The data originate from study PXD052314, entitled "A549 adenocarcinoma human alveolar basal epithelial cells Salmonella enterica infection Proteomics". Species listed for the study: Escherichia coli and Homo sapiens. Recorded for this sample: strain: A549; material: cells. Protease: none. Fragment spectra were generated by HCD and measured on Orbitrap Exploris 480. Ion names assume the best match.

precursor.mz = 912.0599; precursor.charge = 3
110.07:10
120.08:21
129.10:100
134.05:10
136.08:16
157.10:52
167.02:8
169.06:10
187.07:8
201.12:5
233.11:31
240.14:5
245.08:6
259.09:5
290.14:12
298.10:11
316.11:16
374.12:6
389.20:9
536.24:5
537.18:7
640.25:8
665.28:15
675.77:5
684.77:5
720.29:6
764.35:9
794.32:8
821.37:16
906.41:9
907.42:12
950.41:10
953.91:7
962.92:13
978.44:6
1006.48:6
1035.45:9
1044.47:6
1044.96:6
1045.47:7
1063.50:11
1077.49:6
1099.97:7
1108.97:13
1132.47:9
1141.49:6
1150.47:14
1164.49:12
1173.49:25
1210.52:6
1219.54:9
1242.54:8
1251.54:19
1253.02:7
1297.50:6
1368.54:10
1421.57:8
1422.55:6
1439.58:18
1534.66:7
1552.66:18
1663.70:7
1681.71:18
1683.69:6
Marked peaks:
y1 +D 134.05
y2 +V 233.11
y3 +G 290.14
y4 +V 389.20
b2 +EG 187.07
b3 +E 316.11
b9 1035.45
b10 +D 1150.47
b11 +M[Oxidation] 1297.50
b12 +A 1368.54
b12²⁺ 684.77
b13 +A 1439.58
b13²⁺ 720.29
b14 +L 1552.66
b15 +E 1681.71
b17²⁺ +KD 962.92
b19²⁺ +YE 1108.97
b20²⁺ +E 1173.49
b22²⁺ +VG 1251.54
b2-H2O 169.06
b3-H2O 298.10
b10-H2O 1132.47
b11-H2O²⁺ 640.25
b12-H2O²⁺ 675.77
b13-H2O 1421.57
b13-NH3 1422.55
b14-H2O 1534.66
b15-H2O 1663.70
b17-H2O²⁺ 953.91
b19-H2O²⁺ 1099.97
b22-H2O²⁺ 1242.54
internal VG-CO 129.10
internal VG 157.10
internal ED 245.08
internal EE 259.09
internal EKDY 536.24
immonium F 120.08
immonium Y 136.08
Likeliest peptide: EGEFSEAREDM[Oxidation]AALEKDYEEVGVD (99%)
Elemental formula: C114H172N28O48S
Mass error: -0.8 ppm
Intensity explained: 72%
Cleavages seen: 15 of 23
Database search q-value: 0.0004